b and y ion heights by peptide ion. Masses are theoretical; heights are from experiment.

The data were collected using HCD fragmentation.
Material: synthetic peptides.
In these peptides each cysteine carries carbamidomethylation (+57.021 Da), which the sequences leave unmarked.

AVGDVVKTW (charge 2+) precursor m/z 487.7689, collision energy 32
<pre>
(804.425 m/z, 100) (y7),
(171.113 m/z, 97) (b2),
(434.240 m/z, 85) (y3),
(533.308 m/z, 39) (y4),
(306.145 m/z, 30) (y2),
(205.097 m/z, 28) (y1),
(770.441 m/z, 20) (b8),
(632.377 m/z, 19) (y5),
(343.161 m/z, 18) (b4),
(228.134 m/z, 12) (b3),
(747.404 m/z, 11) (y6),
(452.250 m/z, 4) (y8^2+),
(316.692 m/z, 3) (y5^2+),
(903.493 m/z, 2) (y8),
(541.298 m/z, 1) (b6),
(374.205 m/z, 1) (y6^2+)
</pre>

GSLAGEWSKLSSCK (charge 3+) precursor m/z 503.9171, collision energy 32
<pre>
(626.803 m/z, 100) (y11^2+),
(591.285 m/z, 59) (y10^2+),
(498.253 m/z, 37) (y8^2+),
(809.419 m/z, 29) (y7),
(594.292 m/z, 25) (y5),
(147.113 m/z, 21) (y1),
(481.208 m/z, 18) (y4),
(683.345 m/z, 15) (y12^2+),
(722.387 m/z, 15) (y6),
(995.498 m/z, 14) (y8),
(258.145 m/z, 12) (b3),
(394.175 m/z, 8) (y3),
(145.061 m/z, 7) (b2),
(562.774 m/z, 7) (y9^2+),
(307.143 m/z, 7) (y2),
(405.213 m/z, 3) (y7^2+),
(1181.562 m/z, 3) (y10),
(329.182 m/z, 3) (b4),
(1124.541 m/z, 2) (y9)
</pre>

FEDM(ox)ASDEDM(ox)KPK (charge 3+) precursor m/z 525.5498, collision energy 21
<pre>
(649.766 m/z, 100) (y11^2+),
(714.287 m/z, 36) (y12^2+),
(277.118 m/z, 30) (b2),
(382.186 m/z, 9) (y6^2+),
(592.252 m/z, 8) (y10^2+),
(260.152 m/z, 6) (y4^2+),
(518.734 m/z, 6) (y9^2+),
(483.216 m/z, 4) (y8^2+),
(812.277 m/z, 4) (b7),
(244.166 m/z, 4) (y2),
(392.145 m/z, 4) (b3),
(634.323 m/z, 3) (y5),
(539.181 m/z, 3) (b4),
(610.218 m/z, 3) (b5),
(763.365 m/z, 2) (y6),
(878.392 m/z, 2) (y7),
(317.665 m/z, 2) (y5^2+),
(439.700 m/z, 1) (y7^2+),
(372.261 m/z, 1) (y3),
(147.113 m/z, 1) (y1)
</pre>

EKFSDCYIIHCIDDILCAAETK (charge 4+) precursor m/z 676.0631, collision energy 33
<pre>
(679.308 m/z, 100) (y6),
(898.885 m/z, 79) (b14^2+),
(519.277 m/z, 42) (y5),
(792.392 m/z, 33) (y7),
(448.240 m/z, 22) (y4),
(248.160 m/z, 19) (y2),
(955.427 m/z, 19) (b15^2+),
(340.158 m/z, 18) (y6^2+),
(396.700 m/z, 13) (y7^2+),
(727.316 m/z, 7) (b11^2+),
(377.203 m/z, 7) (y3),
(405.213 m/z, 7) (b3),
(841.371 m/z, 7) (b13^2+),
(607.272 m/z, 6) (b5),
(147.113 m/z, 5) (y1),
(783.858 m/z, 4) (b12^2+),
(258.145 m/z, 4) (b2),
(1011.969 m/z, 4) (b16^2+),
(1293.593 m/z, 4) (b10),
(1156.534 m/z, 3) (b9),
(930.366 m/z, 3) (b7),
(728.325 m/z, 3) (b17^3+),
(1043.450 m/z, 2) (b8),
(647.300 m/z, 2) (b10^2+),
(492.245 m/z, 2) (b4),
(905.476 m/z, 2) (y8),
(767.303 m/z, 2) (b6),
(1020.503 m/z, 1) (y9),
(465.687 m/z, 1) (b7^2+),
(773.355 m/z, 1) (y13^2+),
(260.142 m/z, 1) (y5^2+)
</pre>

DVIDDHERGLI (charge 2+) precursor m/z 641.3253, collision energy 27
<pre>
(534.278 m/z, 100) (y9^2+),
(954.464 m/z, 83) (y8),
(575.778 m/z, 60) (b10^2+),
(215.103 m/z, 45) (b2),
(1067.548 m/z, 43) (y9),
(477.736 m/z, 35) (y8^2+),
(519.236 m/z, 31) (b9^2+),
(724.410 m/z, 29) (y6),
(839.437 m/z, 24) (y7),
(583.812 m/z, 24) (y10^2+),
(587.351 m/z, 15) (y5),
(420.222 m/z, 14) (y7^2+),
(458.309 m/z, 10) (y4),
(490.725 m/z, 10) (b8^2+),
(328.187 m/z, 9) (b3),
(362.709 m/z, 8) (y6^2+),
(824.342 m/z, 6) (b7),
(695.299 m/z, 6) (b6),
(132.102 m/z, 4) (y1),
(1037.465 m/z, 3) (b9),
(1150.549 m/z, 3) (b10),
(443.214 m/z, 3) (b4),
(558.241 m/z, 2) (b5),
(980.443 m/z, 2) (b8)
</pre>

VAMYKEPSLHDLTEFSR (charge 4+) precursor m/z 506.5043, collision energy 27
<pre>
(641.980 m/z, 100) (y16^3+),
(618.301 m/z, 65) (y15^3+),
(651.328 m/z, 40) (y11^2+),
(171.113 m/z, 25) (b2),
(636.308 m/z, 20) (b11^2+),
(574.621 m/z, 20) (y14^3+),
(639.310 m/z, 19) (y5),
(409.219 m/z, 19) (y3),
(779.897 m/z, 19) (y13^2+),
(502.743 m/z, 14) (y8^2+),
(867.421 m/z, 14) (y7),
(861.428 m/z, 13) (y14^2+),
(538.262 m/z, 13) (y4),
(520.267 m/z, 10) (y13^3+),
(752.394 m/z, 9) (y6),
(262.151 m/z, 8) (y2),
(715.849 m/z, 8) (y12^2+),
(434.554 m/z, 4) (y11^3+),
(692.850 m/z, 4) (b12^2+),
(1004.480 m/z, 3) (y8),
(602.801 m/z, 3) (y10^2+),
(175.119 m/z, 3) (y1),
(743.374 m/z, 3) (b13^2+),
(297.159 m/z, 3) (b5^2+),
(205.113 m/z, 2) (y3^2+),
(722.354 m/z, 2) (b6),
(424.541 m/z, 2) (b11^3+),
(302.153 m/z, 2) (b3),
(559.285 m/z, 2) (y9^2+),
(1301.648 m/z, 2) (y11),
(807.895 m/z, 2) (b14^2+),
(465.217 m/z, 1) (b4)
</pre>

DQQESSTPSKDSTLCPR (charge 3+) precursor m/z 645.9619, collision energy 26
<pre>
(846.896 m/z, 100) (y15^2+),
(782.867 m/z, 73) (y14^2+),
(718.346 m/z, 63) (y13^2+),
(244.093 m/z, 43) (b2),
(580.790 m/z, 40) (y10^2+),
(674.830 m/z, 17) (y12^2+),
(631.314 m/z, 15) (y11^2+),
(372.151 m/z, 13) (b3),
(545.286 m/z, 9) (y4),
(501.194 m/z, 8) (b4),
(848.393 m/z, 8) (y7),
(432.202 m/z, 7) (y3),
(733.366 m/z, 6) (y6),
(1160.573 m/z, 4) (y10),
(272.172 m/z, 4) (y2),
(532.264 m/z, 2) (y9^2+),
(488.748 m/z, 2) (y8^2+),
(588.226 m/z, 2) (b5),
(776.306 m/z, 1) (b7),
(976.488 m/z, 1) (y8),
(323.671 m/z, 1) (y5^2+),
(1063.520 m/z, 1) (y9),
(696.300 m/z, 1) (b13^2+),
(273.147 m/z, 1) (y4^2+),
(1435.685 m/z, 1) (y13),
(1203.512 m/z, 1) (b11),
(1261.620 m/z, 1) (y11),
(216.605 m/z, 1) (y3^2+),
(175.119 m/z, 1) (y1)
</pre>

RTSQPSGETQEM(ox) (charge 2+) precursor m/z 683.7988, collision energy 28
<pre>
(473.247 m/z, 100) (b4),
(1072.502 m/z, 65) (b10),
(166.053 m/z, 64) (y1),
(843.396 m/z, 42) (b8),
(894.351 m/z, 42) (y8),
(1201.544 m/z, 42) (b11),
(295.096 m/z, 31) (y2),
(944.443 m/z, 23) (b9),
(657.331 m/z, 15) (b6),
(524.202 m/z, 12) (y4),
(601.276 m/z, 9) (b11^2+),
(714.353 m/z, 9) (b7),
(423.154 m/z, 8) (y3),
(345.188 m/z, 6) (b3),
(570.299 m/z, 6) (b5),
(536.755 m/z, 5) (b10^2+),
(258.156 m/z, 5) (b2),
(472.725 m/z, 4) (b9^2+),
(422.201 m/z, 4) (b8^2+),
(710.266 m/z, 4) (y6)
</pre>

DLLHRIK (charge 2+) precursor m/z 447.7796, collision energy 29
<pre>
(147.113 m/z, 100) (y1),
(333.724 m/z, 55) (y5^2+),
(553.357 m/z, 47) (y4),
(229.118 m/z, 42) (b2),
(390.266 m/z, 28) (y6^2+),
(416.298 m/z, 16) (y3),
(277.182 m/z, 15) (y4^2+),
(260.197 m/z, 13) (y2),
(635.362 m/z, 8) (b5),
(748.446 m/z, 8) (b6),
(318.185 m/z, 7) (b5^2+),
(342.202 m/z, 4) (b3),
(479.261 m/z, 4) (b4),
(374.727 m/z, 3) (b6^2+)
</pre>

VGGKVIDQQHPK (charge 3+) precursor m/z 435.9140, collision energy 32
<pre>
(603.833 m/z, 100) (y11^2+),
(244.166 m/z, 97) (y2),
(342.214 m/z, 92) (b4),
(865.453 m/z, 73) (y7),
(752.369 m/z, 51) (y6),
(964.521 m/z, 44) (y8),
(637.342 m/z, 25) (y5),
(381.224 m/z, 24) (y3),
(575.322 m/z, 13) (y10^2+),
(157.097 m/z, 12) (b2),
(509.283 m/z, 11) (y4),
(147.113 m/z, 11) (y1),
(546.812 m/z, 11) (y9^2+),
(441.282 m/z, 8) (b5),
(669.393 m/z, 5) (b7),
(482.764 m/z, 5) (y8^2+),
(554.366 m/z, 3) (b6),
(925.510 m/z, 3) (b9),
(433.230 m/z, 2) (y7^2+),
(376.688 m/z, 2) (y6^2+),
(797.452 m/z, 2) (b8),
(319.174 m/z, 2) (y5^2+),
(531.788 m/z, 1) (b10^2+),
(399.229 m/z, 1) (b8^2+),
(214.119 m/z, 1) (b3),
(335.200 m/z, 1) (b7^2+),
(277.687 m/z, 1) (b6^2+),
(255.145 m/z, 1) (y4^2+)
</pre>

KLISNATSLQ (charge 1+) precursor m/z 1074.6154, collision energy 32
<pre>
(928.546 m/z, 100) (b9),
(815.462 m/z, 72) (b8),
(627.382 m/z, 71) (b6),
(728.430 m/z, 71) (b7),
(355.270 m/z, 43) (b3),
(147.076 m/z, 33) (y1),
(442.302 m/z, 29) (b4),
(556.345 m/z, 26) (b5),
(448.240 m/z, 17) (y4),
(260.160 m/z, 17) (y2),
(242.186 m/z, 16) (b2),
(720.352 m/z, 16) (y7)
</pre>

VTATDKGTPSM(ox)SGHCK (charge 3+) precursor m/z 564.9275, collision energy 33
<pre>
(746.830 m/z, 100) (y14^2+),
(797.353 m/z, 87) (y15^2+),
(201.123 m/z, 51) (b2),
(919.376 m/z, 36) (y8),
(711.311 m/z, 31) (y13^2+),
(603.274 m/z, 23) (y11^2+),
(307.143 m/z, 20) (y2),
(588.256 m/z, 18) (y5),
(1077.445 m/z, 17) (y10),
(660.787 m/z, 17) (y12^2+),
(460.192 m/z, 13) (y8^2+),
(774.399 m/z, 10) (b8),
(822.323 m/z, 9) (y7),
(501.224 m/z, 8) (y4),
(735.291 m/z, 5) (y6),
(444.202 m/z, 4) (y3),
(1020.424 m/z, 4) (y9),
(147.113 m/z, 3) (y1)
</pre>